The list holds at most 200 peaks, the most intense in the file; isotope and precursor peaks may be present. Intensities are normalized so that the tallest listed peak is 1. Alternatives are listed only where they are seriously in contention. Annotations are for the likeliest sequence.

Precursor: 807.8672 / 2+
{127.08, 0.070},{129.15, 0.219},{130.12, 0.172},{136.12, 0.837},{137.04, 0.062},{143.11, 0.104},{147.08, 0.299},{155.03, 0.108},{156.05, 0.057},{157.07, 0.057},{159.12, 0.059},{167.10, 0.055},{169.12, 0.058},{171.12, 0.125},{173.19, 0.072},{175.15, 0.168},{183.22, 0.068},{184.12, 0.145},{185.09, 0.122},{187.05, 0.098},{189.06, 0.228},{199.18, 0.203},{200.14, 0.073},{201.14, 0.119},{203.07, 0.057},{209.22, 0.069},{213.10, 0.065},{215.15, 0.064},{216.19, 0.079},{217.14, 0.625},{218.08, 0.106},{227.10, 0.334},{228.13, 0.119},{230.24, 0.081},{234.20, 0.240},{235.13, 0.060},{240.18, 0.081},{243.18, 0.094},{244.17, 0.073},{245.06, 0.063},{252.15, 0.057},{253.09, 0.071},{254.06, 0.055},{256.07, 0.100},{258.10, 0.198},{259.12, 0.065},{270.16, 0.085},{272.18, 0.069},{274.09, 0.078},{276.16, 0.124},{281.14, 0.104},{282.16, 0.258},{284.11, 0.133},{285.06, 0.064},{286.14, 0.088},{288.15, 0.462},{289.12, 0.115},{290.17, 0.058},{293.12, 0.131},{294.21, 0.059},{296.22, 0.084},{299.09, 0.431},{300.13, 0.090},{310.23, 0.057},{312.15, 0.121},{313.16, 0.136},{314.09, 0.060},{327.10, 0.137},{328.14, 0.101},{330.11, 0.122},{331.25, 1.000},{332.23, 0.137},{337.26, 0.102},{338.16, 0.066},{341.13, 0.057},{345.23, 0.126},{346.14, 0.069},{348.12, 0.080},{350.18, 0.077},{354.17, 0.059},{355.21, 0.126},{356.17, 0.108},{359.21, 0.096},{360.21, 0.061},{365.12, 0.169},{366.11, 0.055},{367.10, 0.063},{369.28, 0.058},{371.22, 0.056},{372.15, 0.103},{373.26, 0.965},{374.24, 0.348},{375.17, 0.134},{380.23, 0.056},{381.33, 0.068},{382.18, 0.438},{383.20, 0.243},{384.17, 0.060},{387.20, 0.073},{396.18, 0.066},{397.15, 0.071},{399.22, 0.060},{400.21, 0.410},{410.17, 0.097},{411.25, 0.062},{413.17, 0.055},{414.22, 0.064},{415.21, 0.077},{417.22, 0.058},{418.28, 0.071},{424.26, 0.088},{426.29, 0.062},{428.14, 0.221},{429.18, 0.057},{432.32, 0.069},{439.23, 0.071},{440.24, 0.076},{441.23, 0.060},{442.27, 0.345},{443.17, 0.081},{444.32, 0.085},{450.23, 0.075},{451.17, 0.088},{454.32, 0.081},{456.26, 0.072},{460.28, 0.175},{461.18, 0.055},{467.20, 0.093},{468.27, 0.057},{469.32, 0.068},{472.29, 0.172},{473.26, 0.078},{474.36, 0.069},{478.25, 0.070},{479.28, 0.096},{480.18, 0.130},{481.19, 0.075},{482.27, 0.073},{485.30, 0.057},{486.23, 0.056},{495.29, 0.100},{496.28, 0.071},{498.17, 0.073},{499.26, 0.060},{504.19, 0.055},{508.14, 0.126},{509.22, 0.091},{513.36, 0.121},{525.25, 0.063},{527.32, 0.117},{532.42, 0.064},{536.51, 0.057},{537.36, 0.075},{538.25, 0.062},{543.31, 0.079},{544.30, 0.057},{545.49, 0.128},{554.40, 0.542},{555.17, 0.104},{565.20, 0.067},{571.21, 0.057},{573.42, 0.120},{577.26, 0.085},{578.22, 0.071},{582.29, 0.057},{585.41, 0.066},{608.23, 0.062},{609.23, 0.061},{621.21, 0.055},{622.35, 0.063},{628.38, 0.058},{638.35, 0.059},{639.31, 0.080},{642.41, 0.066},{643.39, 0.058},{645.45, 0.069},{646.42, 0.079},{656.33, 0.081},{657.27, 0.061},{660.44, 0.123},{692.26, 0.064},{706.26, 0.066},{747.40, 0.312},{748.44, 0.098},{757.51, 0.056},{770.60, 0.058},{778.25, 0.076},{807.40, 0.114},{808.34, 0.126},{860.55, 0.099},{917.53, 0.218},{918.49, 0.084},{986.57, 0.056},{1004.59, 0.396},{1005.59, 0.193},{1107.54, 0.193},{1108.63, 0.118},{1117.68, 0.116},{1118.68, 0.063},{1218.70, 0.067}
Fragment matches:
129.15  y1-H2O
147.08  y1
184.12  b2-H3PO4
216.19  y2-H2O
217.14  y2-NH3
234.20  y2
282.16  b2
299.09  b3-H3PO4
331.25  y3
397.15  b3
400.21  b4-H3PO4
442.27  y4-H2O
443.17  y4-H2O iso1
460.28  y4
461.18  y4 iso1
480.18  b4-H2O
498.17  b4
513.36  b5-H3PO4
573.42  y5
642.41  y6-H2O
660.44  y6
747.40  y7
748.44  y7 iso1
860.55  y8
917.53  y9
918.49  y9 iso1
986.57  y10-H2O
1004.59  y10
1005.59  y10 iso1
1117.68  y11
1118.68  y11 iso1
1218.70  y12
Candidate sequences:
1. S(ph)NDTLSGISSIEPSK	80%
2. SNDT(ph)LSGISSIEPSK	20%
Protein: Mitoguardin 2 (Miga2, Q8BK03); Protein positions: 116-130; Organism: Mus musculus; Neutral mass: 1613.720 Da

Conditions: Taxonomy: Mus musculus. Data acquired on Orbitrap Fusion Lumos. Fragment masses are of low resolution, good to about 0.5 m/z.